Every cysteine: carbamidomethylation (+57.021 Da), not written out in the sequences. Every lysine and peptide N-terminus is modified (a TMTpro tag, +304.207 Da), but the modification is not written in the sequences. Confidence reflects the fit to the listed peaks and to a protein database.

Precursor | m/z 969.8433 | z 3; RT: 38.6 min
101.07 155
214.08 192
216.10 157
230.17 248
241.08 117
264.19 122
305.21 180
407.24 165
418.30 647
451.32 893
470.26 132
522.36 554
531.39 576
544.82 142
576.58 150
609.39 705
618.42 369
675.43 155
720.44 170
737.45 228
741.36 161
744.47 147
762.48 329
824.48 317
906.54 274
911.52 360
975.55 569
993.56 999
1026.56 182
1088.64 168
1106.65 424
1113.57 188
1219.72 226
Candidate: IISGSSGSLLSSGSQESDSSQSAK, confident
Formula: C107[13C]14H205N29[15N]4O48
Calculated mass: 2906.4966 Da
Precursor mass error: +3.9 ppm
Intensity explained: 82%
Bond coverage: 16 of 23
Protein match: FERM domain-containing protein 4A (Frmd4a, Q8BIE6)
Location: 346-369
Species: Mus musculus
Stretches of unproven order: S6-S8, S11-E16
Fragment ions: 101.07 = immonium Q; 216.10 = int(SQ); 305.21 = cleaved tag; 418.30 = b1; 451.32 = y1; 522.36 = y2; 531.39 = b2; 609.39 = y3; 618.42 = b3; 675.43 = b4; 737.45 = y4; 744.47 = b5-18; 762.48 = b5; 824.48 = y5; 911.52 = y6; 975.55 = b8-18; 993.56 = b8; 1026.56 = y7; 1088.64 = b9-18; 1106.65 = b9; 1113.57 = y8; 1219.72 = b10

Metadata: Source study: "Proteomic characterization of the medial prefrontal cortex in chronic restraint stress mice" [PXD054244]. The specimen is from Mus musculus. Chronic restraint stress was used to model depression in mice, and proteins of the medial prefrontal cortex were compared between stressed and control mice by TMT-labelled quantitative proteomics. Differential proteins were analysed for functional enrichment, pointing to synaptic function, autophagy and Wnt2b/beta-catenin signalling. The sample: material: medial prefrontal cortex. Protease used: trypsin. Which instrument? Orbitrap Fusion Lumos.